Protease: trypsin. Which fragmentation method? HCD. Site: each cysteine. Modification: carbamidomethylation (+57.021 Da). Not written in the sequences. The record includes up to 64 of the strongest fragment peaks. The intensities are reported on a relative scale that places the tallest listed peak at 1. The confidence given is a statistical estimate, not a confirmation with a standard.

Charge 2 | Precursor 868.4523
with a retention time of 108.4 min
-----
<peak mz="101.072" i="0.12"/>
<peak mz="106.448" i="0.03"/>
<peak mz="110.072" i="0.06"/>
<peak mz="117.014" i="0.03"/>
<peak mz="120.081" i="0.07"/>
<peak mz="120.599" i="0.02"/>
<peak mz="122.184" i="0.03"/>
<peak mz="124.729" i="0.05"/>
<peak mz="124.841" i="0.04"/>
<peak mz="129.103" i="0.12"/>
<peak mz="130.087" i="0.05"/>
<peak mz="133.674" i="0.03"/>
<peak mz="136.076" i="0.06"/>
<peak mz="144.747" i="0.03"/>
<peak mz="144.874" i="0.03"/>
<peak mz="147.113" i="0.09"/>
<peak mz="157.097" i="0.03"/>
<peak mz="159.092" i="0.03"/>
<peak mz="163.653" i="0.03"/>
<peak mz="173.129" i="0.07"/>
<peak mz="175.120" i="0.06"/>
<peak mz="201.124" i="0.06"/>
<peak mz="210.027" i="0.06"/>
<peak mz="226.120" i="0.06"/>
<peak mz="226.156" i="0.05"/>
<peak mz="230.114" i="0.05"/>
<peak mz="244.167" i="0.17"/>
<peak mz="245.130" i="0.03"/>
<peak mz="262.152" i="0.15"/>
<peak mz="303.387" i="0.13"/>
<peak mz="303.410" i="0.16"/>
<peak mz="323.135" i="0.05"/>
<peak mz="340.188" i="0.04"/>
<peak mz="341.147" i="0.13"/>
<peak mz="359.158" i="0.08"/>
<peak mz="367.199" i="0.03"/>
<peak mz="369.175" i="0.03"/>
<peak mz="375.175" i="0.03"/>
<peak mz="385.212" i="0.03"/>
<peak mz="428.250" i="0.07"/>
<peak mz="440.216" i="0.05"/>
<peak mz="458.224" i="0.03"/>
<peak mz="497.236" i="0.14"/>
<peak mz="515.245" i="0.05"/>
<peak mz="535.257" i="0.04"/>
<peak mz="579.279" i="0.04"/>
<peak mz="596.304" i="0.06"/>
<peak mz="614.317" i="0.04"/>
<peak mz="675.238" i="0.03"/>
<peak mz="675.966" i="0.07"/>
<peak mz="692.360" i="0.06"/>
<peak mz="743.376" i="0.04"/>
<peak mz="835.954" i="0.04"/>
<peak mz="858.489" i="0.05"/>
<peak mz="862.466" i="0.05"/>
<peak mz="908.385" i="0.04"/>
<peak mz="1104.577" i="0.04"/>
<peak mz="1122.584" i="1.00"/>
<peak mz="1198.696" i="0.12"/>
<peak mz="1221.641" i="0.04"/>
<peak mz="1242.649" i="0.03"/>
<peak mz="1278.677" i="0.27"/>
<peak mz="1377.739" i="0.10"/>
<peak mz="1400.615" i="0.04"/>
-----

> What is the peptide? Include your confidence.
ETQVGVPYGILTTDSR
Match probability: 99%

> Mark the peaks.
175.120,y1+
262.152,y2+
579.279,y5+
692.360,y6+
862.466,y8+
1122.584,y10+
1278.677,y12+
1377.739,y13+
359.158,b3+
458.224,b4+
515.245,b5+
614.317,b6+
1104.577,y10-H2O+
341.147,b3-H2O+
440.216,b4-H2O+
497.236,b5-H2O+
596.304,b6-H2O+
129.103,internal VG-CO
157.097,internal VG
230.114,internal TQ
101.072,immonium Q
136.076,immonium Y

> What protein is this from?
Carnitine O-Acetyl-Transferase, isoform A (CRAT, Q9VI16), residues 273 to 288; number of other genes with the same peptide: 1.

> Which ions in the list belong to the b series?
b3, b4, b5 and b6.